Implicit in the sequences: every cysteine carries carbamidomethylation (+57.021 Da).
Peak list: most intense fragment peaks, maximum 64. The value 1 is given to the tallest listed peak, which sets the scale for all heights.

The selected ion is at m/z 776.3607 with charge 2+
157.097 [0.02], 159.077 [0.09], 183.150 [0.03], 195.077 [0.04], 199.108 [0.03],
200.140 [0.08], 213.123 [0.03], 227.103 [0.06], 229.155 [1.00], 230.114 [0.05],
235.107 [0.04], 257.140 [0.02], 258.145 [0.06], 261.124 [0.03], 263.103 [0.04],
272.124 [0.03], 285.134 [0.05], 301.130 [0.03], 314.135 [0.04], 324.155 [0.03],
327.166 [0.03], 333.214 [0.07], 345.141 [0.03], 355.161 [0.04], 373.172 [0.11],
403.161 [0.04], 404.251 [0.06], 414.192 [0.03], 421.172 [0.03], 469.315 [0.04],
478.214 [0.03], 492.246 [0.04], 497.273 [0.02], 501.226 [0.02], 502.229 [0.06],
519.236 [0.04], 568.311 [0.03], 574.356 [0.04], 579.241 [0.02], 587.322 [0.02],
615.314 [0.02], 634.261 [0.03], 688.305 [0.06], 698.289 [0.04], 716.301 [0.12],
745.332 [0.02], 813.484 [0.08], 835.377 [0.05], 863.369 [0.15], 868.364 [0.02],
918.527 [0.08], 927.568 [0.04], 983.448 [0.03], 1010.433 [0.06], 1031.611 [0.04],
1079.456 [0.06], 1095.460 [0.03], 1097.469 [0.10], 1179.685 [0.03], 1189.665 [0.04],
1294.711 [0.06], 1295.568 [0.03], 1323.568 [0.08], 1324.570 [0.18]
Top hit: TQDAYHFFSPEPL (prob. 99%)
Mods: none; Elemental formula: C73H98N16O22; Calculated mass: 1550.7042 Da; Precursor mass error: +1.7 ppm; Matched intensity: 54%; Backbone bonds with an ion: 8 of 12; Source protein: Membrane-spanning 4-domains subfamily A member 6D (Ms4a6d, Q99N07); Species: Mus musculus
Explained peaks:
157.097 [0.02] = unassigned, 159.077 [0.09] = unassigned, 183.150 [0.03] = unassigned, 195.077 [0.04] = unassigned, 199.108 [0.03] = PE-CO internal,
200.140 [0.08] = unassigned, 213.123 [0.03] = unassigned, 227.103 [0.06] = PE internal, 229.155 [1.00] = y2, 230.114 [0.05] = b2,
235.107 [0.04] = AY internal, 257.140 [0.02] = HF-CO internal, 258.145 [0.06] = unassigned, 261.124 [0.03] = unassigned, 263.103 [0.04] = unassigned,
272.124 [0.03] = unassigned, 285.134 [0.05] = HF internal, 301.130 [0.03] = YH internal, 314.135 [0.04] = SPE internal, 324.155 [0.03] = PEP internal,
327.166 [0.03] = unassigned, 333.214 [0.07] = unassigned, 345.141 [0.03] = b3, 355.161 [0.04] = unassigned, 373.172 [0.11] = unassigned,
403.161 [0.04] = unassigned, 404.251 [0.06] = unassigned, 414.192 [0.03] = unassigned, 421.172 [0.03] = unassigned, 469.315 [0.04] = unassigned,
478.214 [0.03] = unassigned, 492.246 [0.04] = unassigned, 497.273 [0.02] = unassigned, 501.226 [0.02] = unassigned, 502.229 [0.06] = unassigned,
519.236 [0.04] = AYHF internal, 568.311 [0.03] = unassigned, 574.356 [0.04] = unassigned, 579.241 [0.02] = b5, 587.322 [0.02] = unassigned,
615.314 [0.02] = unassigned, 634.261 [0.03] = unassigned, 688.305 [0.06] = a6, 698.289 [0.04] = b6-H2O, 716.301 [0.12] = b6,
745.332 [0.02] = unassigned, 813.484 [0.08] = unassigned, 835.377 [0.05] = a7, 863.369 [0.15] = b7, 868.364 [0.02] = unassigned,
918.527 [0.08] = unassigned, 927.568 [0.04] = unassigned, 983.448 [0.03] = unassigned, 1010.433 [0.06] = b8, 1031.611 [0.04] = unassigned,
1079.456 [0.06] = b9-H2O, 1095.460 [0.03] = unassigned, 1097.469 [0.10] = b9, 1179.685 [0.03] = unassigned, 1189.665 [0.04] = unassigned,
1294.711 [0.06] = unassigned, 1295.568 [0.03] = a11, 1323.568 [0.08] = b11, 1324.570 [0.18] = unassigned

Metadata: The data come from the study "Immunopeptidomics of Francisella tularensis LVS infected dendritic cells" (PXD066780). Keep in mind that nobody digested this sample with a protease before measuring it. Tandem mass spectra were obtained on Q Exactive.